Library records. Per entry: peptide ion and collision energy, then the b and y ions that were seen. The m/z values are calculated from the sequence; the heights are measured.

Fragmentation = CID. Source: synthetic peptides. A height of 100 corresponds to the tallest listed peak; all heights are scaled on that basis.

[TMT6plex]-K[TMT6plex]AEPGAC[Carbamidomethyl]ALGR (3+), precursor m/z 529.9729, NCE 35
175.119 = 8 [y1]
232.140 = 2 [y2]
294.218 = 9 [b1++]
329.736 = 14 [b2++]
345.224 = 3 [y3]
394.258 = 100 [b3++]
401.205 = 12 [y8++]
416.262 = 6 [y4]
442.784 = 6 [b4++]
465.727 = 3 [y9++]
471.295 = 12 [b5++]
501.245 = 6 [y10++]
506.813 = 15 [b6++]
576.292 = 9 [y5]
586.829 = 17 [b7++]
587.428 = 14 [b1]
622.347 = 25 [b8++]
647.329 = 6 [y6]
658.465 = 5 [b2]
678.889 = 12 [b9++]
704.351 = 8 [y7]
707.400 = 25 [b10++]
787.508 = 9 [b3]
801.404 = 54 [y8]
884.561 = 5 [b4]
930.446 = 3 [y9]
1001.483 = 3 [y10]

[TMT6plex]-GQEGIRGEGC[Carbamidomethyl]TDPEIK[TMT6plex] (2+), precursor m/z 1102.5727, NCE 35
376.276 = 4 [y1]
489.360 = 7 [y2]
544.293 = 1 [b3]
714.398 = 6 [b5]
715.455 = 75 [y4]
745.349 = 7 [b12++]
745.877 = 2 [y11++]
830.482 = 3 [y5]
858.396 = 2 [b14++]
870.500 = 2 [b6]
914.938 = 1 [b15++]
1056.564 = 5 [b8]
1148.582 = 3 [y8]
1334.646 = 2 [y10]
1489.690 = 100 [b12]
1490.747 = 49 [y11]
1660.853 = 1 [y13]
1715.786 = 3 [b14]
1828.870 = 3 [b15]

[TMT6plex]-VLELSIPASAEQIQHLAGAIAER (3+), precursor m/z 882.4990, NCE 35
304.162 = 4 [y2]
308.674 = 5 [y6++]
329.239 = 10 [b1]
375.199 = 12 [y3]
442.323 = 11 [b2]
469.264 = 16 [y9++]
488.283 = 14 [y4]
533.294 = 1 [y10++]
559.320 = 10 [y5]
571.365 = 27 [b3]
589.836 = 5 [y11++]
616.341 = 53 [y6]
653.865 = 10 [y12++]
684.449 = 29 [b4]
687.378 = 100 [y7]
718.386 = 4 [y13++]
753.905 = 20 [y14++]
771.481 = 63 [b5]
797.421 = 9 [y15++]
800.462 = 63 [y8]
832.939 = 3 [y16++]
884.565 = 25 [b6]
923.517 = 28 [b15++]
937.521 = 81 [y9]
938.008 = 30 [y18++]
980.059 = 37 [b16++]
981.618 = 15 [b7]
1015.578 = 55 [b17++]
1038.066 = 12 [y20++]
1044.089 = 11 [b18++]
1052.655 = 15 [b8]
1065.580 = 70 [y10]
1079.607 = 32 [b19++]
1102.587 = 11 [y21++]
1136.149 = 31 [b20++]
1139.687 = 9 [b9]
1159.129 = 22 [y22++]
1171.668 = 10 [b21++]
1178.664 = 25 [y11]
1210.724 = 4 [b10]
1236.189 = 29 [b22++]
1306.723 = 13 [y12]
1339.767 = 15 [b11]
1435.765 = 8 [y13]
1467.826 = 6 [b12]
1506.802 = 3 [y14]
1580.910 = 10 [b13]
1593.834 = 3 [y15]
1664.871 = 1 [y16]
1708.968 = 13 [b14]
1761.924 = 8 [y17]

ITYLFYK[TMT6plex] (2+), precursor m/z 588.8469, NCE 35
215.139 = 3 [b2]
376.276 = 45 [y1]
378.202 = 15 [b3]
481.781 = 25 [y5++]
491.286 = 29 [b4]
532.305 = 5 [y6++]
539.339 = 100 [y2]
638.355 = 33 [b5]
686.407 = 81 [y3]
799.492 = 16 [y4]
801.418 = 18 [b6]
962.555 = 7 [y5]

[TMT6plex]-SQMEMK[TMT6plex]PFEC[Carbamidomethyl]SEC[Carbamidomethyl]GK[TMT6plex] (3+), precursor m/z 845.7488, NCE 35
317.202 = 8 [b1]
376.276 = 12 [y1]
433.297 = 9 [y2]
445.261 = 13 [b2]
576.301 = 14 [b3]
593.328 = 28 [y3]
597.325 = 100 [b6++]
623.276 = 2 [y8++]
645.851 = 4 [b7++]
671.802 = 8 [y9++]
705.344 = 55 [b4]
719.385 = 20 [b8++]
722.370 = 12 [y4]
783.907 = 71 [b9++]
809.402 = 39 [y5]
836.384 = 26 [b5]
850.431 = 9 [y10++]
863.922 = 12 [b10++]
907.438 = 12 [b11++]
915.951 = 45 [y11++]
969.433 = 44 [y6]
971.959 = 31 [b12++]
980.473 = 13 [y12++]
1045.993 = 24 [y13++]
1051.975 = 11 [b13++]
1080.485 = 7 [b14++]
1098.476 = 18 [y7]
1110.022 = 7 [y14++]
1193.642 = 19 [b6]
1245.544 = 4 [y8]
1342.597 = 63 [y9]
1566.806 = 2 [b9]

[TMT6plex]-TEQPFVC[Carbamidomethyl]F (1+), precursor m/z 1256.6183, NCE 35
460.260 = 19 [b2]
588.319 = 62 [b3]
669.307 = 11 [y5]
685.372 = 6 [b4]
797.365 = 3 [y6]
832.440 = 60 [b5]
931.509 = 100 [b6]
1091.539 = 51 [b7]

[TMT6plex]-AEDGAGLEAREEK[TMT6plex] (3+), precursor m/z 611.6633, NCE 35
301.207 = 3 [b1]
376.276 = 10 [y1]
395.735 = 1 [y4++]
430.250 = 7 [b2]
431.253 = 87 [y5++]
495.775 = 1 [y6++]
505.318 = 10 [y2]
545.277 = 48 [b3]
552.317 = 1 [y7++]
580.827 = 3 [y8++]
600.315 = 8 [b10++]
602.298 = 3 [b4]
616.346 = 3 [y9++]
634.361 = 14 [y3]
644.857 = 100 [y10++]
664.836 = 4 [b11++]
673.335 = 5 [b5]
702.370 = 11 [y11++]
729.357 = 9 [b12++]
730.357 = 15 [b6]
766.891 = 9 [y12++]
843.441 = 9 [b7]
861.499 = 1 [y5]
972.484 = 28 [b8]
1043.521 = 2 [b9]